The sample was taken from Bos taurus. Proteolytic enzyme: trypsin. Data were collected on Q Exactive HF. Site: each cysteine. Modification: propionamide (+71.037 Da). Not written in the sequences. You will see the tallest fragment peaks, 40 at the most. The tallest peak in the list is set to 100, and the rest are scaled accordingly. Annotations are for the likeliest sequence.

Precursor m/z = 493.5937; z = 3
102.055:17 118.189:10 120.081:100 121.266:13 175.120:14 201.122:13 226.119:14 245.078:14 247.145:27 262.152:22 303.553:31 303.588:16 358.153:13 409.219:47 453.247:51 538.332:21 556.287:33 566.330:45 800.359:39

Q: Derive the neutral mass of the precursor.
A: Take the m/z, subtract 1.00728, multiply what remains by 3, and you get 1477.759 Da.

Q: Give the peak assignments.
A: y1 (175.12) | y2 (262.15) | y3 (409.22) | y4 (556.29) | y6 (800.36) | b4 (453.25) | b5 (566.33) | a5 (538.33) | internal-PQ (226.12) | internal-DE (245.08) | Imm-E (102.06) | Imm-F (120.08)

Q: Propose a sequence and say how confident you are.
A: IPQNIIDEFFSR, probability 99%

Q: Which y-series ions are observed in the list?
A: y1, y2, y3, y4 and y6.